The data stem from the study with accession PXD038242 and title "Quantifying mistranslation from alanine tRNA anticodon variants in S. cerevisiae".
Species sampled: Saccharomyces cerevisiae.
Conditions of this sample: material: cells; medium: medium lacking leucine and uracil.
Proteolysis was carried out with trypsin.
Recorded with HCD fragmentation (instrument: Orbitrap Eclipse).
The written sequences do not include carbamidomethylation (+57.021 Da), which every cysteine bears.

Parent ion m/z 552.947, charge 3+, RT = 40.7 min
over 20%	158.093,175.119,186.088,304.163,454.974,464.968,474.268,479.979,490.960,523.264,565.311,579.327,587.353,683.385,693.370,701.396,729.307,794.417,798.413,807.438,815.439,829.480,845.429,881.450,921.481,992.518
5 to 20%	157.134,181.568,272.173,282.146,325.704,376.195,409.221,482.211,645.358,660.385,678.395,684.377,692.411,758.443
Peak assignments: 158.093 (a2), 175.119 (y1), 186.088 (b2), 304.163 (y2), 474.268 (y3), 587.353 (y4), 683.385 (y5-H2O), 701.396 (y5), 729.307 (b6), 798.413 (y6-NH3), 815.439 (y6)
Suggested sequence: NAEEK[+42.0106]DLNNLK[+42.0106]ER [85%] or another sequence or form [15%]
Modifications: acetylation on K5 and acetylation on K11
Monoisotopic mass: 1655.8115 Da
Cleavages seen: 8 of 12
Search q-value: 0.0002
From protein: Ribosomal RNA-processing protein 9 (RRP9, Q06506)
Measured neutral mass: 1655.819 Da